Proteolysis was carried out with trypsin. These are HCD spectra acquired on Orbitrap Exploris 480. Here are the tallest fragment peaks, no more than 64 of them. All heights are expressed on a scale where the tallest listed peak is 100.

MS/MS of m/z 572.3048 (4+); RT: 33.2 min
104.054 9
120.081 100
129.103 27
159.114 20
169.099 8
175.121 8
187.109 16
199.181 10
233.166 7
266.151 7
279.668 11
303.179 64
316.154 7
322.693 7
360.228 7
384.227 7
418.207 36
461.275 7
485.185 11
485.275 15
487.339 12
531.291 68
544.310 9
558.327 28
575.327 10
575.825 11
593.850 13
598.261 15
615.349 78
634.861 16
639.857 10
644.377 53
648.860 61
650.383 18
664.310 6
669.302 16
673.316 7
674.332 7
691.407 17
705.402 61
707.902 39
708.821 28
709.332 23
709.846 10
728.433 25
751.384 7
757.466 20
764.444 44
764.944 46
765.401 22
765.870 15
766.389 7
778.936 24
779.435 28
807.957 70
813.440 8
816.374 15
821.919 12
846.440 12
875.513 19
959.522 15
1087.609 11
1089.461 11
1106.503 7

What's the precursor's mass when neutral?
It is 2285.190 Da, since (m/z − 1.00728) × 4 gives that value.

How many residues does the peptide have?
It has 20 residues.

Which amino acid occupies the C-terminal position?
Arginine, R.

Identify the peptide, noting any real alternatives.
#1 MTDHIAFSADKQALLLLDQR (99%)

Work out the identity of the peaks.
104.054 [immonium M] | 120.081 [immonium F] | 175.121 [y1] | 266.151 [y4 2+] | 303.179 [y2] | 322.693 [y5 2+] | 418.207 [y3] | 485.185 [b4] | 531.291 [y4] | 598.261 [b5] | 644.377 [y5] | 664.310 [b12-H2O 2+] | 669.302 [b6] | 673.316 [b12 2+] | 708.821 [b13 2+] | 757.466 [y6] | 816.374 [b7] | 821.919 [b15 2+] | 1089.461 [b10]
Probable second peptide in the scan: AGLKDPGRPIGSFIFLGPTGVGK (4+), giving 360.228 [y4] | 461.275 [y5] | 485.275 [b5] | 558.327 [y6] | 615.349 [y7] | 728.433 [y8]